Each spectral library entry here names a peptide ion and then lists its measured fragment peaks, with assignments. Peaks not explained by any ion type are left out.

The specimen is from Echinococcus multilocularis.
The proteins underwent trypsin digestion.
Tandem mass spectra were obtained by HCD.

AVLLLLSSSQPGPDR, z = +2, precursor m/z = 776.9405
    143.12 ... 20 (a2+)
    171.11 ... 48 (b2+)
    175.12 ... 45 (y1+)
    185.17 ... 4 (int VL-CO)
    199.18 ... 18 (int LL-CO)
    201.12 ... 10 (int LS)
    213.16 ... 6 (int VL)
    227.18 ... 27 (int LL)
    284.20 ... 100 (b3+)
    326.24 ... 7 (int VLL)
    340.26 ... 16 (int LLL)
    367.16 ... 4 (int PGPD)
    369.29 ... 18 (a4+)
    387.20 ... 5 (y3+)
    397.28 ... 52 (b4+)
    444.22 ... 5 (y4+)
    482.37 ... 11 (a5+)
    510.37 ... 26 (b5+)
    524.25 ... 19 (y5-NH3+)
    541.27 ... 91 (y5+)
    623.45 ... 6 (b6+)
    651.32 ... 6 (y6-H2O+)
    652.30 ... 6 (y6-NH3+)
    756.36 ... 24 (y7+)
    843.40 ... 38 (y8+)
    930.43 ... 94 (y9+)
    1025.50 ... 6 (y10-H2O+)
    1043.51 ... 76 (y10+)
    1156.60 ... 45 (y11+)
    1269.68 ... 12 (y12+)
Estimated confidence: confident, 99%

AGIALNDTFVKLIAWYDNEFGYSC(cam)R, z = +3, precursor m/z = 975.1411
    230.08 ... 13 (int ND)
    230.13 ... 9 (int AW-CO)
    242.15 ... 100 (b3+)
    258.12 ... 15 (int AW)
    285.19 ... 18 (a4+)
    313.11 ... 14 (int NDT-H2O)
    313.19 ... 63 (b4+)
    331.12 ... 9 (int NDT)
    335.15 ... 8 (y2+)
    346.14 ... 8 (int DTF-H2O)
    364.15 ... 9 (int DTF)
    422.18 ... 24 (y3+)
    478.19 ... 7 (int NDTF)
    585.25 ... 16 (y4+)
    642.26 ... 59 (y5+)
    789.33 ... 72 (y6+)
    900.36 ... 10 (y7-H2O+)
    918.37 ... 22 (y7+)
    985.50 ... 8 (b10-NH3+)
    1032.42 ... 47 (y8+)
    1147.45 ... 62 (y9+)
    1310.51 ... 48 (y10+)
    1496.57 ... 26 (y11+)
    1567.62 ... 41 (y12+)
    1680.71 ... 10 (y13+)
Estimated confidence: confident, 99%

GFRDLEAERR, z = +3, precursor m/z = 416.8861
    102.06 ... 33 (immonium E)
    112.09 ... 21 (immonium R-NH3)
    120.08 ... 58 (immonium F)
    158.09 ... 11 (y1-NH3+)
    166.11 ... 35 (y2++)
    175.12 ... 100 (y1+)
    177.10 ... 43 (a2+)
    266.15 ... 48 (y4++)
    314.19 ... 9 (y2-NH3+)
    387.22 ... 41 (y6++)
    443.24 ... 12 (y3-NH3+)
    444.73 ... 18 (y7++)
    476.22 ... 35 (b4+)
    514.27 ... 36 (y4-NH3+)
    718.36 ... 23 (b6+)
Estimated confidence: confident, 99%

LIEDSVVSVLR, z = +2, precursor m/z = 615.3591
    86.10 ... 100 (immonium L/I)
    102.06 ... 3 (immonium E)
    158.09 ... 3 (y1-NH3+)
    175.12 ... 17 (y1+)
    187.11 ... 3 (int SV)
    199.18 ... 100 (a2+)
    213.16 ... 2 (int VL)
    227.06 ... 2 (int ED-H2O)
    227.18 ... 25 (b2+)
    243.13 ... 5 (int IE)
    245.08 ... 3 (int ED)
    271.18 ... 4 (y2-NH3+)
    284.12 ... 3 (int DSV-H2O)
    286.18 ... 2 (int SVV)
    288.20 ... 5 (y2+)
    302.14 ... 2 (int DSV)
    356.22 ... 2 (b3+)
    358.16 ... 2 (int IED)
    387.27 ... 3 (y3+)
    431.17 ... 2 (int EDSV)
    474.30 ... 17 (y4+)
    573.37 ... 29 (y5+)
    672.44 ... 11 (y6+)
    759.47 ... 30 (y7+)
    874.50 ... 34 (y8+)
    985.53 ... 9 (y9-H2O+)
    1003.54 ... 73 (y9+)
    1116.63 ... 4 (y10+)
Estimated confidence: confident, 99%